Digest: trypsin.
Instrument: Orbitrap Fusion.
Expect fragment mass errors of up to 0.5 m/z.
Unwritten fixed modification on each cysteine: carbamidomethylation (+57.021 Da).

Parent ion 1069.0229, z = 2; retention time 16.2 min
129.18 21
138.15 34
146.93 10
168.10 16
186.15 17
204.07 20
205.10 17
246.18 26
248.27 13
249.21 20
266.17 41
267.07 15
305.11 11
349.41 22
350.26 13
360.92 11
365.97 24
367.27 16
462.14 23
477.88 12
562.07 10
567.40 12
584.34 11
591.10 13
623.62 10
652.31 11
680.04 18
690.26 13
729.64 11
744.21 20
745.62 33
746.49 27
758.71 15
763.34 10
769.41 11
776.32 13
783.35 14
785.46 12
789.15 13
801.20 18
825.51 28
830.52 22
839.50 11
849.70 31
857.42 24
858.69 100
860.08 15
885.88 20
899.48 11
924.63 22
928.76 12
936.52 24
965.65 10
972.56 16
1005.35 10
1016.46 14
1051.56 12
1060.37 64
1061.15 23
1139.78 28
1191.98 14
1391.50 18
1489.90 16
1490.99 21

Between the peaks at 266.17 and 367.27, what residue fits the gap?
Gap: 101.10 | Match: threonine (T) | Residue mass: 101.05

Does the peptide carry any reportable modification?
The answer is no.

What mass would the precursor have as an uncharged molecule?
Take the m/z, subtract 1.00728, multiply what remains by 2, and you get 2136.031 Da.

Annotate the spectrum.
y1: 146.93
y2: 246.18
y4: 462.14
y5: 591.10
y7: 839.50
y10: 1139.78
y16²⁺: 885.88
y18²⁺: 1005.35
b2: 266.17
b3: 367.27
b5: 567.40
b7: 769.41
y1-H2O: 129.18
b2-H2O: 248.27
b2-NH3: 249.21
y17²⁺ or y8-NH3: 936.52
parent-H2O²⁺: 1060.37

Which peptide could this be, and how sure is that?
QHTVTTTTKGENFTETDVK
Conf.: 99%
Not ruled out: nothing close

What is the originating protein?
Major prion protein (PRNP, P04156), residues 186 to 204.

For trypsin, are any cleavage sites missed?
1; cleavage was missed after K9.

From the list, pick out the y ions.
y1, y2, y4, y5, y7, y10, y16 and y18.

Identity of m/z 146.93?
m/z 146.93 is due to y1, that is, the last residue (K), charge 1+.